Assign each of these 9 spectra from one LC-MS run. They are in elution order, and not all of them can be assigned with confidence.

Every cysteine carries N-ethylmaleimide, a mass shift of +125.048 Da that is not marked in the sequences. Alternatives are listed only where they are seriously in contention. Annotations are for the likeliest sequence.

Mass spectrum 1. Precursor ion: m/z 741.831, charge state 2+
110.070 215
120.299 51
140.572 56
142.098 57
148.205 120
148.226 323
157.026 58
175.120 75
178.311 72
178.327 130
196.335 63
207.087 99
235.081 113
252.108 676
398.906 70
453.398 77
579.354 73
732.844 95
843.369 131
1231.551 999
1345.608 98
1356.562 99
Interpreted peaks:
Imm-H	110.070
y1	175.120
b2-NH3	235.081
b2	252.108
y6	843.369
y9	1231.551
y10	1345.608
What it could be:
1. HNPYQTCPQNR | strong

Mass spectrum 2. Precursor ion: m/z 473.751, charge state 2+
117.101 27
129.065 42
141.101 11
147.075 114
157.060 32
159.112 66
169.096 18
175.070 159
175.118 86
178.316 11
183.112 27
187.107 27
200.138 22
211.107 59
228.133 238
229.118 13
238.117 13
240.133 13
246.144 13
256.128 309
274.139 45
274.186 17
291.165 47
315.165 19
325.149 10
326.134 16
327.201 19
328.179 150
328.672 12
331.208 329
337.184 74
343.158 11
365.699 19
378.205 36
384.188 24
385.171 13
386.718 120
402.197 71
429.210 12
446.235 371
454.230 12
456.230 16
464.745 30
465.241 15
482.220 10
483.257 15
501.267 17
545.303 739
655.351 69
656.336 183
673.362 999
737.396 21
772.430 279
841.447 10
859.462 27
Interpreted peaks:
a2	147.075
b2-H2O	157.060
internal-SV-CO	159.112
internal-SV-H2O	169.096
b2	175.070
y1	175.118
internal-SV	187.107
internal-VQ-CO	200.138
internal-VQ	228.133
a3	246.144
b3-H2O	256.128
b3	274.139
y2	274.186
internal-SVQ	315.165
internal-VQV	327.201
y6-H2O(2+)	328.179
y6-NH3(2+)	328.672
y3	331.208
y6(2+)	337.184
internal-QVD	343.158
y7-NH3(2+)	378.205
b4-H2O	384.188
b4-NH3	385.171
y7(2+)	386.718
b4	402.197
y4-NH3	429.210
y4	446.235
p-H2O(2+)	464.745
p-NH3(2+)	465.241
b5-H2O	483.257
b5	501.267
y5	545.303
y6-H2O	655.351
y6-NH3	656.336
y6	673.362
y7	772.430
y8-H2O	841.447
y8	859.462
What it could be:
1. SSVQVDGVR | very strong

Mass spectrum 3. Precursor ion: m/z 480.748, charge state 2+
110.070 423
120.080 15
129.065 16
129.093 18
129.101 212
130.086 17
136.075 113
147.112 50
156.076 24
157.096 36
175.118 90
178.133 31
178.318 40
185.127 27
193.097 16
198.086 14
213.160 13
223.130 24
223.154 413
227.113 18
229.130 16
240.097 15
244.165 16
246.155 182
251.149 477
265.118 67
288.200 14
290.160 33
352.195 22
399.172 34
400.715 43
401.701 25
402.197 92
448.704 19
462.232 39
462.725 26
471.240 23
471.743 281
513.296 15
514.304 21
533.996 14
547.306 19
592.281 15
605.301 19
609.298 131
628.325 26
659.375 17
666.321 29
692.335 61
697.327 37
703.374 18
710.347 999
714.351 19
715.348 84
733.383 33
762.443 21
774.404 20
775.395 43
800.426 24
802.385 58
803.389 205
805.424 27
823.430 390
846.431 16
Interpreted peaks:
Imm-H	110.070
Imm-F	120.080
y1	175.118
a2	223.154
y2-NH3	229.130
y2	246.155
b2	251.149
b3	352.195
y4	462.232
p-H2O(2+)	471.743
y5	609.298
y6-H2O	692.335
b6-H2O	697.327
y6	710.347
b6	715.348
y7-H2O	805.424
y7	823.430
What it could be:
1. HLTFSEAR | very strong

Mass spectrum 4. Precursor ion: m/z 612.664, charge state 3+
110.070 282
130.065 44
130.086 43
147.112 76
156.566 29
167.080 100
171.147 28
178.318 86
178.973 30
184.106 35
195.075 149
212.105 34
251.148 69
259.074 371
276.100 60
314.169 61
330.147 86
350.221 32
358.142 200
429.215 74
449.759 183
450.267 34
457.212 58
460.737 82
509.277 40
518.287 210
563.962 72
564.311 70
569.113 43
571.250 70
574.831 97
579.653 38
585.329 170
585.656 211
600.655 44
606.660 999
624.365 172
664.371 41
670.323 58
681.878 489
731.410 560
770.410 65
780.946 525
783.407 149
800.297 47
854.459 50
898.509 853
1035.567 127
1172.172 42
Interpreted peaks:
Imm-H	110.070
y1-NH3	130.086
y1	147.112
internal-LH	251.148
b2-NH3	259.074
b2	276.100
internal-VVD	314.169
internal-VLH	350.221
b3-NH3	358.142
y8(2+)	449.759
b4-NH3	457.212
b8-H2O(2+)	460.737
y9-H2O(2+)	509.277
y9(2+)	518.287
b5-H2O	571.250
y10(2+)	574.831
p-H2O(3+)	606.660
y11(2+)	624.365
b6-H2O	670.323
y12(2+)	681.878
y13(2+)	731.410
y14(2+)	780.946
b7-H2O	783.407
y15(2+)	854.459
y8	898.509
y9	1035.567
What it could be:
1. QM[Oxidation]VVDVLHPTRPNVSK | very strong

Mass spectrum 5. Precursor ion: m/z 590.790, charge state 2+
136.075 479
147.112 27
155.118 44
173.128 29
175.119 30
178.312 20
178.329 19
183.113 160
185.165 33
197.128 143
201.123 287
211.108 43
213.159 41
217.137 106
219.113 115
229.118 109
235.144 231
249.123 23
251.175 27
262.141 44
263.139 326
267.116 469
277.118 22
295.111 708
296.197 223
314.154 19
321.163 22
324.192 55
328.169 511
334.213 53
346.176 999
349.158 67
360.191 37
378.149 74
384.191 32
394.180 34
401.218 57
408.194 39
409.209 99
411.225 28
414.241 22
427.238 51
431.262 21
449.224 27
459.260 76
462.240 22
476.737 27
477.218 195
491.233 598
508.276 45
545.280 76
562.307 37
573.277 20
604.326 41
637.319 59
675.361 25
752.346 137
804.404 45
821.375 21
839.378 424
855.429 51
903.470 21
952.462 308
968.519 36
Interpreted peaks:
y1	147.112
a2	201.123
b2-H2O	211.108
b2	229.118
y2	262.141
b3-H2O	324.192
y3	409.209
b4-H2O	411.225
y8(2+)	476.737
y4	508.276
y5	637.319
y6	752.346
y7-H2O	821.375
y7	839.378
y8	952.462
What it could be:
1. EVLSDEVFDK | very strong

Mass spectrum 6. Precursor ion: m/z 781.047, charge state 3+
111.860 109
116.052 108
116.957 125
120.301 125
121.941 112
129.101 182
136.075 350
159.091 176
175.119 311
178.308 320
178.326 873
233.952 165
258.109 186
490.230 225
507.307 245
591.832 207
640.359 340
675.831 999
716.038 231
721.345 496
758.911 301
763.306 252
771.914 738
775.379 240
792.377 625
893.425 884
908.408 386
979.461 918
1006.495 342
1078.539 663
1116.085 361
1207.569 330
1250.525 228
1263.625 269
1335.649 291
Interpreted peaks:
y1-H2O	129.101
internal-EQ	258.109
b11(2+)	490.230
y7	721.345
b16(2+)	775.379
y8	792.377
y9	893.425
b10	908.408
b11	979.461
y10	1006.495
b12	1078.539
b13	1207.569
y12	1263.625
b14	1335.649
What it could be:
1. GNAVSHAGDVAVEQLTASSGDEVK | strong

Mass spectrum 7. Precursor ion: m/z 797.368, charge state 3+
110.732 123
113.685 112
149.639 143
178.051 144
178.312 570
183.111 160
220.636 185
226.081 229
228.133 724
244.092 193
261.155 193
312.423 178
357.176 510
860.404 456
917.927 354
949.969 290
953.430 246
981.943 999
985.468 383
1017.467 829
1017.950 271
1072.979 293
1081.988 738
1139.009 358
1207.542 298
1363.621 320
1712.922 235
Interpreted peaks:
internal-NE-H2O	226.081
b2	228.133
internal-NE	244.092
y2	261.155
b3	357.176
y15(2+)	860.404
y16(2+)	917.927
y17(2+)	953.430
y18(2+)	981.943
y19-CH4SO(2+)	985.468
y19(2+)	1017.467
y20-H2O(2+)	1072.979
y20(2+)	1081.988
y21(2+)	1139.009
y10	1207.542
y12	1363.621
What it could be:
1. INEAGADEVQGVLDHM[Oxidation]TDFANK | strong

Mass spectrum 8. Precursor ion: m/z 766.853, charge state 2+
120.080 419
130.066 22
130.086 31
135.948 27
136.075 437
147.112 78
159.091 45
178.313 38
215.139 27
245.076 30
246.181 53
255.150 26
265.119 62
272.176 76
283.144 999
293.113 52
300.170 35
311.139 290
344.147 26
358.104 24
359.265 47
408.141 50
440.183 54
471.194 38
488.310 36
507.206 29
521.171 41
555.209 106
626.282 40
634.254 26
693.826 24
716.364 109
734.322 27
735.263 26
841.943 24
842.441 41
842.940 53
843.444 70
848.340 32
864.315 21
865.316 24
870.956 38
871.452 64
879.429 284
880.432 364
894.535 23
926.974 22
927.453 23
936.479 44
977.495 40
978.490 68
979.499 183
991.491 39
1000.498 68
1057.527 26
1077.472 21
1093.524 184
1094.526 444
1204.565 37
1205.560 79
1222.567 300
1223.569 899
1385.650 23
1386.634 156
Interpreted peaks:
Imm-F	120.080
y1-NH3	130.086
Imm-Y	136.075
y1	147.112
internal-ED	245.076
y2	246.181
internal-YE-CO	265.119
a2	283.144
internal-YE	293.113
b2	311.139
internal-EDV	344.147
internal-CE	358.104
y3	359.265
internal-YED	408.141
b3	440.183
internal-CEL	471.194
y4	488.310
internal-YEDV	507.206
internal-YCE	521.171
b4	555.209
internal-YCEL	634.254
y5	716.364
y6	879.429
y7	978.490
y8	1093.524
y9-H2O	1204.565
y9	1222.567
What it could be:
1. FYEDVYCELVK | very strong

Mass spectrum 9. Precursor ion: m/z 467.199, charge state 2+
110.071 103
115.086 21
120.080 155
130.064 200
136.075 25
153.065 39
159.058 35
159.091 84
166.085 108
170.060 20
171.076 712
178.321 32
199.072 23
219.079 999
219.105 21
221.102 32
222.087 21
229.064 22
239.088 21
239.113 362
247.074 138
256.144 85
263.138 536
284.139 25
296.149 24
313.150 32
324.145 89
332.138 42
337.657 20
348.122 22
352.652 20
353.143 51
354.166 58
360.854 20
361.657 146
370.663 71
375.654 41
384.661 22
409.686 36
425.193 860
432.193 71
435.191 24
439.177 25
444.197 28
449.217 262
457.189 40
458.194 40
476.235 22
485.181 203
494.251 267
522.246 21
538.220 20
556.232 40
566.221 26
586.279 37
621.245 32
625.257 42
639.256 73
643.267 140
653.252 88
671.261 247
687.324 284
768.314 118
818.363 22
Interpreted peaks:
Imm-H	110.071
a2	219.079
b2-H2O	229.064
b2	247.074
y6(2+)	409.686
p-H2O(2+)	458.194
b4-H2O	485.181
y5	687.324
y6	818.363
What it could be:
1. DMQQHM[Oxidation]K | moderate

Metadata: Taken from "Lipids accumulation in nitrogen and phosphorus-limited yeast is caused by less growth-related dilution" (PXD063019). Species listed for the study: Yarrowia lipolytica and Rhodotorula toruloides. Recorded for this sample: strain: IFO0880; material: cells; method: label-free data-dependent acquisition, Orbitrap Fusion Lumos. Proteolysis: trypsin. Peptide fragmentation: HCD.